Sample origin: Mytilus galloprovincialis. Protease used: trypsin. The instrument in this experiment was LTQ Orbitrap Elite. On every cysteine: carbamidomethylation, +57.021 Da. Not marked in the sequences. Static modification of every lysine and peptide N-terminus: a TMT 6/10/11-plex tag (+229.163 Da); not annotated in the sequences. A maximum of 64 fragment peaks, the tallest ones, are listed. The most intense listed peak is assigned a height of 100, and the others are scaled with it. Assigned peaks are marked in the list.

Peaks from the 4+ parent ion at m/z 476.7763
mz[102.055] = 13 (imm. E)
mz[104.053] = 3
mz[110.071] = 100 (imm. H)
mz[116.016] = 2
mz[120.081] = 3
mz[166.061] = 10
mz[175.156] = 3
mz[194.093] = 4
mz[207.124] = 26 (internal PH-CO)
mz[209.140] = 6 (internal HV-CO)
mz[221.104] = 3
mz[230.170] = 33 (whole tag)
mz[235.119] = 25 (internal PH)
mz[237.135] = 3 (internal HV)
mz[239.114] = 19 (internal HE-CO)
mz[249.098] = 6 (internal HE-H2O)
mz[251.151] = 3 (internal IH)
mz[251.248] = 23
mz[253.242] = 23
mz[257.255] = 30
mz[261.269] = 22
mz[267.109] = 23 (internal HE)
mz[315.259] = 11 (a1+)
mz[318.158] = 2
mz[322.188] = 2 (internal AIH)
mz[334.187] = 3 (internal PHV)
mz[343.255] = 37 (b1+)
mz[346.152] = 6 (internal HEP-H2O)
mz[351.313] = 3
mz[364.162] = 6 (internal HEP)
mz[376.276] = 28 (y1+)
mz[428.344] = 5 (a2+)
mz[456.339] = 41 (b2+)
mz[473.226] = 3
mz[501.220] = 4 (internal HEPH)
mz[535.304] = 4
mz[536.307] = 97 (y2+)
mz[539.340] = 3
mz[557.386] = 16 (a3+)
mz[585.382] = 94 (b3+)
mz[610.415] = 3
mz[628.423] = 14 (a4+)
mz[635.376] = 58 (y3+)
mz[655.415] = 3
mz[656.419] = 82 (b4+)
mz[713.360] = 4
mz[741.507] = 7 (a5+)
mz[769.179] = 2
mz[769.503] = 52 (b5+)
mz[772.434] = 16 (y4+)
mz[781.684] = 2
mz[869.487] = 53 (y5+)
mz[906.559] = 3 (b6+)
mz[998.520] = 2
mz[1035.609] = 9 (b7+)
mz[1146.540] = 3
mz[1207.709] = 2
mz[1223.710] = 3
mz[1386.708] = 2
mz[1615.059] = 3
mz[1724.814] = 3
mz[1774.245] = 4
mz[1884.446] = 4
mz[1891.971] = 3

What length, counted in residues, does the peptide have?
Number of residues: 12.

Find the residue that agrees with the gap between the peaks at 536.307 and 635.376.
The distance between the peaks is 99.069, which fits the residue mass of valine (V), 99.068.

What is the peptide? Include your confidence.
LIEAIHEPHVCK (0.99)

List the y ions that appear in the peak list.
y1, y2, y3, y4 and y5.

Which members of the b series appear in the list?
b1, b2, b3, b4, b5, b6 and b7.